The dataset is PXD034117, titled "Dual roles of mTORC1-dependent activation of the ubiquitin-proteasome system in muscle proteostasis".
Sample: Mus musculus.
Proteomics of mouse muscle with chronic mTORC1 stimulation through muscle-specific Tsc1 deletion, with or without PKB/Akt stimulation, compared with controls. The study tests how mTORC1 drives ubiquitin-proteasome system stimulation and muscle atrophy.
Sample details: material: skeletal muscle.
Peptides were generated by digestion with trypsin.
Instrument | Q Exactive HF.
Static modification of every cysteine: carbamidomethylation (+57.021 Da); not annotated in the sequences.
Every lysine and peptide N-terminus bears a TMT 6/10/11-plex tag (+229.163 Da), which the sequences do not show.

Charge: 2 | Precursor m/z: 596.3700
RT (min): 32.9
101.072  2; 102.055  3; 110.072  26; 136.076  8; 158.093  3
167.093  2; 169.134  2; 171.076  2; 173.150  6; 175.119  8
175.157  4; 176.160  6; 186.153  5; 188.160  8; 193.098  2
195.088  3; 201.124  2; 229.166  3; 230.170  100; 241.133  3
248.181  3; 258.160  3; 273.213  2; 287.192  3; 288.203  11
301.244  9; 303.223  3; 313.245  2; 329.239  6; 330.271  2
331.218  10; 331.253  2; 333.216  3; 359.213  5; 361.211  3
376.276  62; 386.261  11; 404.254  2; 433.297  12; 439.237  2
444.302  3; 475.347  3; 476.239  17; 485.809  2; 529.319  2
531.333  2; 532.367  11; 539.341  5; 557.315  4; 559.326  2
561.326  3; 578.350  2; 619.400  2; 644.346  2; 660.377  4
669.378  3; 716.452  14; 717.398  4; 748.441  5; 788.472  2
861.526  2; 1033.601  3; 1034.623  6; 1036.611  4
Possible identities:
  TLSEGVK | 0.90
PTMs: only the fixed ones
Monoisotopic mass: 1190.7276 Da
Share of listed intensity explained: 46%
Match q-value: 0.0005
Interpreted peaks:
imm(E): 102.055
whole tag: 230.170
a1: 303.223
b1: 331.218
y1: 376.276
b2: 444.302
y2: 475.347
b3: 531.333
y3: 532.367
b4: 660.377
b5: 717.398
y5: 748.441
y6: 861.526